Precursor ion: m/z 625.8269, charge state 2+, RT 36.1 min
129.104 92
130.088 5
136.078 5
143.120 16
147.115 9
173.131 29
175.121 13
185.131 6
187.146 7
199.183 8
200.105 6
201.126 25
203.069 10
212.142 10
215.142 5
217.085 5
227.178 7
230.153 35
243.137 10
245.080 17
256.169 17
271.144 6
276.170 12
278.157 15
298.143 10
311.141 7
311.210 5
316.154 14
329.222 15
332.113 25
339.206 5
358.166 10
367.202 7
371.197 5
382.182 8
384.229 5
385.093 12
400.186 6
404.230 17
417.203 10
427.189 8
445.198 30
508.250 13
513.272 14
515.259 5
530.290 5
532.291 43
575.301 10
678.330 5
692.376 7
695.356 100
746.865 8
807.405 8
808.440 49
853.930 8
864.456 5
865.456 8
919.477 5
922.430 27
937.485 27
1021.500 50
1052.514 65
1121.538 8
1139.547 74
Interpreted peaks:
| m/z | ion |
|---|---|
| 147.12 | y(1) |
| 278.16 | y(2) |
| 508.25 | y(4) |
| 692.38 | y(6) |
| 807.41 | y(7) |
| 922.43 | y(8) |
| 1021.50 | y(9) |
| 575.30 | y(10) 2+ |
| 230.15 | b(2) |
| 329.22 | b(3) |
| 129.10 | y(1)-H2O |
| 130.09 | y(1)-NH3 |
| 212.14 | b(2)-H2O |
| 311.21 | b(3)-H2O |
Match: TKVDDAITEMK (prob. 99%)
Modifications: none; Theoretical neutral mass: 1249.6224 Da; Explained intensity: 27%; Source protein: Transporter substrate-binding domain-containing protein (RAK27_02715, A0AAW9K2A5)
Probably co-isolated: ISDELYQQTR (2+, m/z 626.82): y(1) 175.12, b(2) 201.13, y(2) 276.17, b(3) 316.15, y(3) 404.23, b(4) 445.20, y(4) 532.29, y(5) 695.36, y(6) 808.44, y(7) 937.49, y(8) 1052.51, y(9) 1139.55

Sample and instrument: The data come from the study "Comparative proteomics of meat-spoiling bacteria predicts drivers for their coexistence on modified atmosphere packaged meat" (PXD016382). Proteins were subjected to digestion with trypsin. Data were collected with HCD fragmentation on Q Exactive HF-X.